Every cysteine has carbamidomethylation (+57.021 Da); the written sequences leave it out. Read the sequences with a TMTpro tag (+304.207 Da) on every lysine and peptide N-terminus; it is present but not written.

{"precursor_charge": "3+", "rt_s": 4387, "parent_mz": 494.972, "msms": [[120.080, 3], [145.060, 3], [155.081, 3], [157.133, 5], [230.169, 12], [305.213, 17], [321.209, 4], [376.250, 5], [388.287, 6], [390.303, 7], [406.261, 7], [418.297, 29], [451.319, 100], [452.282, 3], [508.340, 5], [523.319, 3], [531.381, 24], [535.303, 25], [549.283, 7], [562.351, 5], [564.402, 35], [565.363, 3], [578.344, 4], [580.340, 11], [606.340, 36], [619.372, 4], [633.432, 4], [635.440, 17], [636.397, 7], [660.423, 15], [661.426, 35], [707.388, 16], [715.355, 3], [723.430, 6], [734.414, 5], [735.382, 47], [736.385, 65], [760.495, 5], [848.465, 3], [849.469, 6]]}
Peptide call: TEAEIALK
Confidence: high
PTMs: only the fixed ones
Elemental formula: C54[13C]14H117N11[15N]4O20
Intensity explained: 51%
Backbone bonds with an ion: 7 of 7
Stretches of unproven order: none
Explained peaks: tag ion at 305.213 | b1 at 406.261 | y1 at 451.319 | b2 at 535.303 | y2 at 564.402 | a3 at 578.344 | b3 at 606.340 | y3 at 635.440 | a4 at 707.388 | b4 at 735.382 | b5 at 848.465

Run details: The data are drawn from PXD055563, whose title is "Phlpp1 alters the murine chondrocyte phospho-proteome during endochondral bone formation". Source organism: Mus musculus. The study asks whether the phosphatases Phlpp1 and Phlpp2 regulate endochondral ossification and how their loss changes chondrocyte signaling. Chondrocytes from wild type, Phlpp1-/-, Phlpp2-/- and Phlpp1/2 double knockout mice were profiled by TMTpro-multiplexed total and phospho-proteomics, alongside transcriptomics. Sample conditions: material: chondrocytes; extract: total protein (unenriched); fraction: 12. For digestion, trypsin was used. The spectra were recorded on Orbitrap Fusion Lumos.